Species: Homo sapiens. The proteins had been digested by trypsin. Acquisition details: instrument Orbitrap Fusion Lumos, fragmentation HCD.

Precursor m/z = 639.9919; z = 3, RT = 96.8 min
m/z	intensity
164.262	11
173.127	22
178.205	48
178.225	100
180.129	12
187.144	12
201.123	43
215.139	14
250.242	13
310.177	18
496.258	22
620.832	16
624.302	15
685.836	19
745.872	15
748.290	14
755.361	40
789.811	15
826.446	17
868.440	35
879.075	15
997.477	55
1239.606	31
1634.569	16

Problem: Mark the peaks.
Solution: 310.177: y2+, 496.258: y3+, 624.302: y4+, 755.361: y5+, 868.440: y6+, 997.477: y7+, 1239.606: y8+, 685.836: y9++, 201.123: b2+, 173.127: a2+, 187.144: int TI-CO, 215.139: int TI

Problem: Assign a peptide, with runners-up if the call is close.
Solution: VTISFMK[GG]ELMQWYK (confidence 99%)

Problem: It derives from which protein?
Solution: Serine/threonine-protein phosphatase 5 (PPP5C, P53041), residues 186 to 199.

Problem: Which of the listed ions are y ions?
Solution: y2, y3, y4, y5, y6, y7, y8 and y9.

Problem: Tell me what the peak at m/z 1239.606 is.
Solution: The peak at m/z 1239.606 belongs to y8+, i.e. the last 8 residues (KELMQWYK), charge 1+.

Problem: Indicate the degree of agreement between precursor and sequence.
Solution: Using the theoretical m/z of 639.9916, one obtains an error of +0.5 ppm.